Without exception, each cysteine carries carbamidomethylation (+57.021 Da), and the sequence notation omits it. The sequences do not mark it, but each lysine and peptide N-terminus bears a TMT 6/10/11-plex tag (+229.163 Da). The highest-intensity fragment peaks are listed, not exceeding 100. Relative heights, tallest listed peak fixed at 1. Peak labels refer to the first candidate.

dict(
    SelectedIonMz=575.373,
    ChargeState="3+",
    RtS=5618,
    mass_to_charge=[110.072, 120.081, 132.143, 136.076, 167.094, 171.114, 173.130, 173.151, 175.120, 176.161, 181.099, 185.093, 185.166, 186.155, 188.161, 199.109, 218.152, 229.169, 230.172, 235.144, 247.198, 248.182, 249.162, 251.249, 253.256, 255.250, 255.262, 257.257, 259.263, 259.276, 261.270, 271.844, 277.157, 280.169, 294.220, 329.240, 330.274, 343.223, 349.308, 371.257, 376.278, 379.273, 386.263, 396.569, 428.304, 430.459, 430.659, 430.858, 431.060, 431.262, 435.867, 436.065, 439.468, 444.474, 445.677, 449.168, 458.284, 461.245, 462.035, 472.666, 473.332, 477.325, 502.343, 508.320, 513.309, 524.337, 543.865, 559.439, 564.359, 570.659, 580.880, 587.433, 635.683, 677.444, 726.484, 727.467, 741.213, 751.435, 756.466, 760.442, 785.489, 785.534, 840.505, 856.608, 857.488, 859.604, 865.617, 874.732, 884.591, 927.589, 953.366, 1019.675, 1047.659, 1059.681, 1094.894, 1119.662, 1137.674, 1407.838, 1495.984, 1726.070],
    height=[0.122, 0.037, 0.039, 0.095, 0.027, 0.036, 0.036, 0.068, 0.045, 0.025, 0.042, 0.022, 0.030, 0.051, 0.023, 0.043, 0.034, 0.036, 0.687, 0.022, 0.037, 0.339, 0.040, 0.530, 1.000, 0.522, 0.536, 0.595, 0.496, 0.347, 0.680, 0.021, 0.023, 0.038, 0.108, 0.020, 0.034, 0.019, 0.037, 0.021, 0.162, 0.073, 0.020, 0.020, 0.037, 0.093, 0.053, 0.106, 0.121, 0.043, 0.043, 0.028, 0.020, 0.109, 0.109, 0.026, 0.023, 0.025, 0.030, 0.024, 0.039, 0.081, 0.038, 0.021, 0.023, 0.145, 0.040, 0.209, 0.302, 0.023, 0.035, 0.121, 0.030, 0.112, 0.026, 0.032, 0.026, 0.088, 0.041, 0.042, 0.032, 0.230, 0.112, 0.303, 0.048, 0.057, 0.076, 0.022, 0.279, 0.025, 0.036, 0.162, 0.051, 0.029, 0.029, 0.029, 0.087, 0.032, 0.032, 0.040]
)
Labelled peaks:
y(1) +K 376.28
y(2) +T 477.33
y(3) +S 564.36
y(4) +I 677.44
y(5) +Y 840.51
y(8) +PTV 1137.67
b(1) +K 587.43
b(1) 2+ 294.22
b(3) +PT 785.53
b(4) +V 884.59
b(5) +Y 1047.66
b(5) 2+ 524.34
b(6) 2+ +I 580.88
y(8)-H2O 1119.66
a(1) 559.44
a(4) 856.61
a(5) 1019.68
Y immonium 136.08
cleaved tag 230.17
Call: KPTVYISTK
Est. probability: 0.99
Runners-up: -
Monoisotopic mass: 1723.0852 Da
Backbone bonds with an ion: 7 of 8
Observed mass: 1723.097 Da
Residues whose order the peaks leave open: P2-T3

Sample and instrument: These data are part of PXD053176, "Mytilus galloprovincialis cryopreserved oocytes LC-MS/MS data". Biological source: Mytilus galloprovincialis. Experimental condition: material: oocytes; multiplexed conditions: seawater control, DMSO 1.5 M, ethylene glycol 1.5 M, each cryoprotectant with flash freezing or monitored slow freezing; fraction: 8. The digestion used trypsin. Spectra were acquired on LTQ Orbitrap Elite.